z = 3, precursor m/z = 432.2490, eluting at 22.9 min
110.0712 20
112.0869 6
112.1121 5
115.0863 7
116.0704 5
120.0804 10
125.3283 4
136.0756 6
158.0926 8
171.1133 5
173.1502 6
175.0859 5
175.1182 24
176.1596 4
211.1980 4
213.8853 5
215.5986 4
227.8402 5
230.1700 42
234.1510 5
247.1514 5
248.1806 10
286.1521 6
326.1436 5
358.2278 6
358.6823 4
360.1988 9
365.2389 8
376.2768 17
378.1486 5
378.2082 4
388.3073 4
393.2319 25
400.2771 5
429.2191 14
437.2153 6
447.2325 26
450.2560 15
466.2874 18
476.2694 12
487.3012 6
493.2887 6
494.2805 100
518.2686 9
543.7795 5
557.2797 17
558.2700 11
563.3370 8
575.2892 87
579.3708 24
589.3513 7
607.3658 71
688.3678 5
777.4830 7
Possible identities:
- [TMT6plex]-YTLIGASGQR (confidence 99%)
Modifications: a TMT 6/10/11-plex tag on the N-terminus; Molecular formula: C54[13C]4H96N15[15N]O17; Monoisotopic mass: 1293.7244 Da; Matched intensity: 73%; Bonds covered: 8 of 9; Peptide ends: one end was not made by the enzyme; Order taken from the database: G8-Q9
Fragment matches:
- y1, 175.1182
- y3, 360.1988
- y4, 447.2325
- y5, 518.2686
- y6, 575.2892
- y7, 688.3678
- b1, 393.2319
- b2, 494.2805
- b3, 607.3658
- b5, 777.4830
- y1-NH3, 158.0926
- y2-NH3, 286.1521
- y4-H2O, 429.2191
- y6-H2O, 557.2797
- y6-NH3, 558.2700
- b2-H2O, 476.2694
- b3-H2O, 589.3513
- a1, 365.2389
- a2, 466.2874
- a3, 579.3708
- internal IG, 171.1133
- Imm-R-NH3, 112.0869
- Imm-Y, 136.0756
- whole tag, 230.1700

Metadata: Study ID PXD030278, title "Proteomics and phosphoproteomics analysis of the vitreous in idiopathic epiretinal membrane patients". Taxonomy: Homo sapiens. Sample conditions: material: vitreous humor. Protease: trypsin. MS instrument: Orbitrap Exploris 480 | fragmentation: HCD.